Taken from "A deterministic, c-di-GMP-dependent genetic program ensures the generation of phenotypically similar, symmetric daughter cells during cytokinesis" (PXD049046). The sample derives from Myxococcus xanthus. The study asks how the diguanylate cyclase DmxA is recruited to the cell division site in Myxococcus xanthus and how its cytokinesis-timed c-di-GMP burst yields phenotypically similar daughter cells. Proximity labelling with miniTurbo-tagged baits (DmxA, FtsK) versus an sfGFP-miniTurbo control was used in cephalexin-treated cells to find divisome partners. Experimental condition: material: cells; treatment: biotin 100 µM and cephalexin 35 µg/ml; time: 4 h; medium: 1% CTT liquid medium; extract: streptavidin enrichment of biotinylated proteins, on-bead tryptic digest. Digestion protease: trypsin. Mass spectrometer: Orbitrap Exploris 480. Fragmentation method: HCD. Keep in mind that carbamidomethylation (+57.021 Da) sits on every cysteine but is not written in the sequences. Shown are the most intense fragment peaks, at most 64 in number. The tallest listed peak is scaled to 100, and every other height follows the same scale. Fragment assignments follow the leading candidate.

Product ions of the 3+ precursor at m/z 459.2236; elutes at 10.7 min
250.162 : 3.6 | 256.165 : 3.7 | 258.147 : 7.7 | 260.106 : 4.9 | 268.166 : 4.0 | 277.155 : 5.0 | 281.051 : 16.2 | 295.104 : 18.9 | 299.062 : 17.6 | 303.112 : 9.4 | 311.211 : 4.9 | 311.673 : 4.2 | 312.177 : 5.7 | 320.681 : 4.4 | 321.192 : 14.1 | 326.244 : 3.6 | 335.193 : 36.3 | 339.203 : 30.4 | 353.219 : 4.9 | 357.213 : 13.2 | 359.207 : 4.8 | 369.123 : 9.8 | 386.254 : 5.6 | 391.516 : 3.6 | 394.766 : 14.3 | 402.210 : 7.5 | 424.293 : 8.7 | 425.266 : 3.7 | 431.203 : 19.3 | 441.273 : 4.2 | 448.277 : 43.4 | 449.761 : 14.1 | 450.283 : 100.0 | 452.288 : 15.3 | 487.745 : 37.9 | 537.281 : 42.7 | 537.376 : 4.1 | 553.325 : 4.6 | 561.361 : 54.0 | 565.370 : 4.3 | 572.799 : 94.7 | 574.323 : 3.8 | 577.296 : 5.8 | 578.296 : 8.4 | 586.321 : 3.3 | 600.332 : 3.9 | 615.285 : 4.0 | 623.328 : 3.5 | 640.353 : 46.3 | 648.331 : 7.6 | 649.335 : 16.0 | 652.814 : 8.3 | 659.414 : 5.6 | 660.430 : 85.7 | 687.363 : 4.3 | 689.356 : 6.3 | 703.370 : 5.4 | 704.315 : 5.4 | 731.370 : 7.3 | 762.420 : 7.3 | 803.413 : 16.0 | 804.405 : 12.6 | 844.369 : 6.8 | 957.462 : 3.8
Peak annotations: y3 = 359.21, y7++ = 431.20, y8++ = 487.75, y9++ = 537.28, y10++ = 572.80, y11++ = 652.81, b3 = 303.11, y7-NH3 = 844.37, y8-NH3 = 957.46
Best candidate: ACAVIGCERPSR - 0.99
Monoisotopic mass: 1374.6496 Da
Error: -0.5 ppm
Looks chimeric with: EKVILSTK/2 at m/z 459.29, with b2 = 258.15, y3 = 335.19, b3 = 357.21, y4 = 448.28, y5 = 561.36, y6 = 660.43